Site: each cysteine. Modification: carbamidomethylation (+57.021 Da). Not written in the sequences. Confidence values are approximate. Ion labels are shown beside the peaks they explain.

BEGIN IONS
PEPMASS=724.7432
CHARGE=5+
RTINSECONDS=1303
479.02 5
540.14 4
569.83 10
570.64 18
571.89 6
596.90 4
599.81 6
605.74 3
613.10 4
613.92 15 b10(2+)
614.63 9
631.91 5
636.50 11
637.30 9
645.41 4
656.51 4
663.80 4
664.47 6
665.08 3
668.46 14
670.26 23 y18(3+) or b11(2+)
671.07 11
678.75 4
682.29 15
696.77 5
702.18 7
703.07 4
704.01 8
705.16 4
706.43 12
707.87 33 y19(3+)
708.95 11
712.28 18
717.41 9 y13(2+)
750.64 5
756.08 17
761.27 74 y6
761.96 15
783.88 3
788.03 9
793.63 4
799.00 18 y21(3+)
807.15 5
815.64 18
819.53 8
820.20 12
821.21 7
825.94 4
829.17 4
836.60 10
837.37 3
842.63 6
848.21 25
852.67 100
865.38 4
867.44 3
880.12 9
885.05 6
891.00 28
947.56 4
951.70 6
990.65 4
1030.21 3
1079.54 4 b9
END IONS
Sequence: DVMQNHLLQM[Oxidation]LCLVAM[Oxidation]EKPASTNSDDVRDEK (prob. 80%); DVM[Oxidation]QNHLLQMLCLVAM[Oxidation]EKPASTNSDDVRDEK (prob. 10%)
The fragments leave the site open.
Protein: Glucose-6-phosphate 1-dehydrogenase (G6PD, P11413)
Protein positions: 258-288
Species: Homo sapiens

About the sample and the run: The sample originates from Homo sapiens. Sample details: strain: HEK293T; material: Flag-immunopurified G6PD from cells; genotype: G6PD site-specific acetyl-lysine K408; extract: in-gel trypsin digest of G6PD band. The protease used was trypsin. Tandem mass spectra were obtained on LTQ Orbitrap by means of CID fragmentation. The fragment scans are low resolution (about ±0.5 m/z).